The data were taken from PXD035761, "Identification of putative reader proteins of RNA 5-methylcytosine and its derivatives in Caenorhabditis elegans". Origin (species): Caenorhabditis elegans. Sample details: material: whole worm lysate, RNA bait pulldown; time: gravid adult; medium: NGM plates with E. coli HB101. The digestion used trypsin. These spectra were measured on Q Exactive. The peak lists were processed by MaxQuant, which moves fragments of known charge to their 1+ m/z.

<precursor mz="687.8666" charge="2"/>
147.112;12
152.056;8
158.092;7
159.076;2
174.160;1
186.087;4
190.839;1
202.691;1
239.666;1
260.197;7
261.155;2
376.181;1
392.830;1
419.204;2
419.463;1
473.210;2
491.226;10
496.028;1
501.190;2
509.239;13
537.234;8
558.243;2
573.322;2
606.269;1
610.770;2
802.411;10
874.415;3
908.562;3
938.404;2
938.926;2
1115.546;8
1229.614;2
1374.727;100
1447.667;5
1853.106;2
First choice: EEKKWTPSEIK (good, 90%)
Modified residues: none
Formula: C62H99N15O20
Monoisotopic mass: 1373.7191 Da
Precursor error: -0.3 ppm
Share of listed intensity explained: 59%
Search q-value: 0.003
Neutral mass: 1373.719 Da
Annotation:
ion	m/z
y1	147.112
y2	260.197
y5	573.322
b6	802.411
b9	1115.546
parent	1374.727